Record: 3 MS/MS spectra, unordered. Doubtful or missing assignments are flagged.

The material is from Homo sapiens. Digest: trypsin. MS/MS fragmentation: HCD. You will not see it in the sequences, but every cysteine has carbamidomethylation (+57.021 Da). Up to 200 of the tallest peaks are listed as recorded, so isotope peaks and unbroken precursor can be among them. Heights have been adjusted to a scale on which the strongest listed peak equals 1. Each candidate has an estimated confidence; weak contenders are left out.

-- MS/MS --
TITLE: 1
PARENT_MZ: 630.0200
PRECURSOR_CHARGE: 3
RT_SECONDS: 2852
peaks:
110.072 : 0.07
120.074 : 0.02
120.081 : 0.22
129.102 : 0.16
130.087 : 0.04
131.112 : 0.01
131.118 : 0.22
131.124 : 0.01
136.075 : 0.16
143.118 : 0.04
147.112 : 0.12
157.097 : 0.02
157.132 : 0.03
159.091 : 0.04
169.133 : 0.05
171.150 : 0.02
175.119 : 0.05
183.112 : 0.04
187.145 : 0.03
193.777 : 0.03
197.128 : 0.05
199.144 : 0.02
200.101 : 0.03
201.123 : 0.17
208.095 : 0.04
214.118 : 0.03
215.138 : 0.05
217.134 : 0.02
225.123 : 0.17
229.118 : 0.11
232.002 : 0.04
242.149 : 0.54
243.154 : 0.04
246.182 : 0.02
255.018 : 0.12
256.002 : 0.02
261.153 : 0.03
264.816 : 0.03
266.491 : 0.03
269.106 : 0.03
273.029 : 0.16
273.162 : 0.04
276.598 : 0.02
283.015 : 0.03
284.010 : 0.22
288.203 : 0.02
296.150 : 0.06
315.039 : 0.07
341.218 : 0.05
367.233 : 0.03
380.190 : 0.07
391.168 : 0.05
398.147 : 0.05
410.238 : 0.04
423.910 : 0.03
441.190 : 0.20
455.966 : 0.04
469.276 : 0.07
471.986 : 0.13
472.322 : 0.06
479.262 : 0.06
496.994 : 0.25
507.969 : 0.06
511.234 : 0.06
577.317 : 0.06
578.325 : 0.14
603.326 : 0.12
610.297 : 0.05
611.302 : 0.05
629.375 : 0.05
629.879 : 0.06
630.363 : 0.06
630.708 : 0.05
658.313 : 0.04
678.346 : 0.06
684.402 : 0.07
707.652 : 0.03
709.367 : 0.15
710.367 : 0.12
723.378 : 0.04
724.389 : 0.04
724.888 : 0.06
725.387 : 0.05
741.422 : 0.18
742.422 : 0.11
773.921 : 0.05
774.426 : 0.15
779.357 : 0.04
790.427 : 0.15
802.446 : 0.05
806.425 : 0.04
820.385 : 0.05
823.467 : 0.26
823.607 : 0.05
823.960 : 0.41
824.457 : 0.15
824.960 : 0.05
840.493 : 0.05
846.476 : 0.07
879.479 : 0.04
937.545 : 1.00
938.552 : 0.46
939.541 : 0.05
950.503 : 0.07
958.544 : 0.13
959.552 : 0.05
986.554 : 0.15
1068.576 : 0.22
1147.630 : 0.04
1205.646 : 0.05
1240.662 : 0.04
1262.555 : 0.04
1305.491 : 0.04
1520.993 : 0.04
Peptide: LQVVLEHMPVGPDAILR at M+1 (0.90)
Matched intensity: 41%; Backbone bonds with an ion: 11 of 16
Fragment matches: Imm-H = 110.072; y1 = 175.119; b2-NH3 = 225.123; b2 = 242.149; b2 M+1 = 243.154; y2 = 288.203; b3 = 341.218; internal-LEH = 380.190; internal-EHM = 398.147; b7(2+) = 410.238; y9(2+) = 469.276; internal-VLEH = 479.262; internal-LEHM = 511.234; y11(2+) = 603.326; y6 = 684.402; y13(2+) = 724.389; y13(2+) M+1 = 724.888; y13(2+) M+2 = 725.387; y7 = 741.422; y7 M+1 = 742.422; y14(2+) = 773.921; y14(2+) M+1 = 774.426; b7-NH3 = 802.446; y15(2+) = 823.467; y8 = 840.493; y9 = 937.545; y9 M+1 = 938.552; b8 = 950.503; y10 = 1068.576; y11 = 1205.646

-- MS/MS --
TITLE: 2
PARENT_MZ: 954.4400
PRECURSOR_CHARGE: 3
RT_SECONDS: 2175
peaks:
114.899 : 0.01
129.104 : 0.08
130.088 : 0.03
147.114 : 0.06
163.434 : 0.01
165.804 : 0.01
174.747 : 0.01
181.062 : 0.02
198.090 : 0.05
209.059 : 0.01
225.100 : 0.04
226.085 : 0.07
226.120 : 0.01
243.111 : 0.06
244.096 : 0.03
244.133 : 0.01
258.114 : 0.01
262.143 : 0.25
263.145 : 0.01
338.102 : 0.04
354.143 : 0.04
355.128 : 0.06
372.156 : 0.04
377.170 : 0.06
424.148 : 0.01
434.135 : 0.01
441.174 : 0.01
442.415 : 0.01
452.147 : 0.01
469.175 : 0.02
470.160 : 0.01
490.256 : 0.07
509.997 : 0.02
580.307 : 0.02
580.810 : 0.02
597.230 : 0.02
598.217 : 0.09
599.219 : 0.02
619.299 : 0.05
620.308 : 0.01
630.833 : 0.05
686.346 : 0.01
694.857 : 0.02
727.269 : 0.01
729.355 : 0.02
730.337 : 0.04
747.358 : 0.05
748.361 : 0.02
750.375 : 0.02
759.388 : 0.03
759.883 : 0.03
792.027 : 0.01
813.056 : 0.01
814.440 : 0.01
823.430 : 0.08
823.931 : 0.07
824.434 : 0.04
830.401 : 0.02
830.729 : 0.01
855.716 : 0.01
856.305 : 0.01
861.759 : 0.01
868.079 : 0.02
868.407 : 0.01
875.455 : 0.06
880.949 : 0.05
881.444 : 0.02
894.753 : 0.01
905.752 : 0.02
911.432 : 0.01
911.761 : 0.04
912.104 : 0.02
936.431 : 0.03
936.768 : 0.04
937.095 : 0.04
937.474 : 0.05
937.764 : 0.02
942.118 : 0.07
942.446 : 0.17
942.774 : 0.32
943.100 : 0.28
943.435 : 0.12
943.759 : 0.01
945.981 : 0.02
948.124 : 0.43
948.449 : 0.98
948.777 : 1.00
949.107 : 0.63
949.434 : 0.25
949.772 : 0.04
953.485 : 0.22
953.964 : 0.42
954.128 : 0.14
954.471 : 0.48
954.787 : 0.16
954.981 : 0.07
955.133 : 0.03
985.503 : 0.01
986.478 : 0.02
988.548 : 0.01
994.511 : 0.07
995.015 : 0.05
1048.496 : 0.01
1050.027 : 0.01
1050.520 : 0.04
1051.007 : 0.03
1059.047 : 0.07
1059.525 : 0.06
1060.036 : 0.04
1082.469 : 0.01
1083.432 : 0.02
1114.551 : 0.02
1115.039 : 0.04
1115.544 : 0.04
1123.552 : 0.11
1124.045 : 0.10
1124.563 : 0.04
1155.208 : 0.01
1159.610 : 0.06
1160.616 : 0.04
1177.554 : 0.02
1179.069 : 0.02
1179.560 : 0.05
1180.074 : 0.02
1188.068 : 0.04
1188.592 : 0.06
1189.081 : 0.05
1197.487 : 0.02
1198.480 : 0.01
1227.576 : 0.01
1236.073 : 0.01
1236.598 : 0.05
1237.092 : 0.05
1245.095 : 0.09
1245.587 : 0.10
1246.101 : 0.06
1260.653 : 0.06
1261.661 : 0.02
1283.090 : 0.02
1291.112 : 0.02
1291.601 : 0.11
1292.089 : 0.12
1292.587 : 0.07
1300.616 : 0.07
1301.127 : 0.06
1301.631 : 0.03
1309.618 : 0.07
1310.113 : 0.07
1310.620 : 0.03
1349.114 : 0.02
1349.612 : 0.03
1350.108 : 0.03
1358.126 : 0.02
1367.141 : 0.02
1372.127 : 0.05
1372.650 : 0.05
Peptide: QNENEEENLDKEQTGNLKQELDDK at M+1 (0.65) / QNEN[+0.9840]EEENLDKEQTGNLKQELDDK (0.15) / Q[+0.9840]NENEEENLDKEQTGNLKQELDDK (0.05)
Fragment matches for the leading candidate: y1-H2O = 129.104; y1-NH3 = 130.088; y1 = 147.114; b2-H2O = 225.100; b2-NH3 = 226.085; b2 = 243.111; internal-NE = 244.096; y2-H2O = 244.133; y2 = 262.143; y2 M+1 = 263.145; b3-H2O = 354.143; b3-NH3 = 355.128; b3 = 372.156; y3 = 377.170; b4-NH3 = 469.175; y4 = 490.256; y10(2+) = 580.307; y10(2+) M+1 = 580.810; b5-H2O = 597.230; b5-NH3 = 598.217; b5-NH3 M+1 = 599.219; y5 = 619.299; y5 M+1 = 620.308; y11(2+) = 630.833; y12-NH3(2+) = 686.346; y12(2+) = 694.857; y6-H2O = 729.355; y6-NH3 = 730.337; y6 = 747.358; y6 M+1 = 748.361; y13-H2O(2+) = 750.375; y13(2+) = 759.388; y13(2+) M+1 = 759.883; y14(2+) = 823.430; y14(2+) M+1 = 823.931; y14(2+) M+2 = 824.434; y21(3+) = 830.401; y21(3+) M+1 = 830.729; b7-NH3 = 856.305; y7 = 875.455; y15(2+) = 880.949; y15(2+) M+1 = 881.444; y23(3+) = 911.432; y23(3+) M+1 = 911.761; parent-NH3(3+) = 948.449; parent-NH3(3+) M+1 = 948.777; parent-NH3(3+) M+2 = 949.107; parent-NH3(3+) M+3 = 949.434; y17-H2O(2+) = 985.503; y8 = 988.548; y17(2+) = 994.511; y17(2+) M+1 = 995.015; b18-H2O(2+) = 1048.496; y18-H2O(2+) = 1050.027; y18-NH3(2+) = 1050.520; b9-NH3 = 1083.432; y19-H2O(2+) = 1114.551; y19-NH3(2+) = 1115.039; y19-NH3(2+) M+1 = 1115.544; y19(2+) = 1123.552; y19(2+) M+1 = 1124.045; y10 = 1159.610; y10 M+1 = 1160.616; y20-H2O(2+) = 1179.069; y20-NH3(2+) = 1179.560; y20(2+) = 1188.068; b10-H2O = 1197.487; b10-H2O M+1 = 1198.480; y21(2+) = 1245.095; y21(2+) M+1 = 1245.587; y11 = 1260.653; y11 M+1 = 1261.661; b22-NH3(2+) = 1291.601; y22-H2O(2+) = 1300.616; y22-H2O(2+) M+1 = 1301.127; y22-H2O(2+) M+2 = 1301.631; y22(2+) = 1309.618; y22(2+) M+1 = 1310.113; y22(2+) M+2 = 1310.620; b23-NH3(2+) = 1349.114; b23-NH3(2+) M+1 = 1349.612; b23-NH3(2+) M+2 = 1350.108; y23-NH3(2+) = 1358.126

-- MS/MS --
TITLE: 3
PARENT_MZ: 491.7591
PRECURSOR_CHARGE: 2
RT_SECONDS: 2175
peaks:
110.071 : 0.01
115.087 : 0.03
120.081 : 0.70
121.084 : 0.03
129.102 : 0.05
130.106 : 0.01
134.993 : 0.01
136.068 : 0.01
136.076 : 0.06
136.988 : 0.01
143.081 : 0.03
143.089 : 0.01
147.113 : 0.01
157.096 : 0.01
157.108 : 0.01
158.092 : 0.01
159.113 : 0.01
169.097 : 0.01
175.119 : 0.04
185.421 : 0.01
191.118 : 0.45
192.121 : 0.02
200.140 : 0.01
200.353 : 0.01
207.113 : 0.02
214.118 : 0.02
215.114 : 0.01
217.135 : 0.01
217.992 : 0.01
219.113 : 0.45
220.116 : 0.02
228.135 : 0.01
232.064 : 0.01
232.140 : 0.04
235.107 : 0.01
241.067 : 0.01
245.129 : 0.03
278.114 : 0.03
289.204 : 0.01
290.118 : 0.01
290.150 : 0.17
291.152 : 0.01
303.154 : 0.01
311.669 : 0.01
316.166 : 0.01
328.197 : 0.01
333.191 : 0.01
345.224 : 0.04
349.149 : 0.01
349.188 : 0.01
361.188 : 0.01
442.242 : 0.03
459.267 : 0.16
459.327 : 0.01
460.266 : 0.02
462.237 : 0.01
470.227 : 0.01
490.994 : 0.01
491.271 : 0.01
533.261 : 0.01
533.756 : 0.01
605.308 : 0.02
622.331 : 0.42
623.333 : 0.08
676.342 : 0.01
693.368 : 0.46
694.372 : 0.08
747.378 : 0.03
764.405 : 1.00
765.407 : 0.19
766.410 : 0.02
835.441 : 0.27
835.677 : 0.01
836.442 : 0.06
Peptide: FAAAYNLGR (0.99)
Matched intensity: 95%; Backbone bonds with an ion: 8 of 8
Fragment matches: internal-AA-CO = 115.087; Imm-F = 120.081; Imm-F M+1 = 121.084; Imm-Y = 136.076; internal-AA = 143.081; y1-H2O = 157.108; y1-NH3 = 158.092; y1 = 175.119; a2 = 191.118; a2 M+1 = 192.121; internal-NL-CO = 200.140; internal-AY-CO = 207.113; internal-AAA = 214.118; y2-NH3 = 215.114; b2 = 219.113; b2 M+1 = 220.116; internal-NL = 228.135; y2 = 232.140; internal-AY = 235.107; internal-YN = 278.114; b3 = 290.150; b3 M+1 = 291.152; y5-NH3(2+) = 303.154; y5(2+) = 311.669; y3-NH3 = 328.197; a4 = 333.191; y3 = 345.224; internal-AYN = 349.149; b4 = 361.188; y4-NH3 = 442.242; y4 = 459.267; internal-AYNL = 462.237; y5-NH3 = 605.308; y5 = 622.331; y5 M+1 = 623.333; y6-NH3 = 676.342; y6 = 693.368; y6 M+1 = 694.372; y7-NH3 = 747.378; y7 = 764.405; y7 M+1 = 765.407; y7 M+2 = 766.410; y8 = 835.441; y8 M+1 = 836.442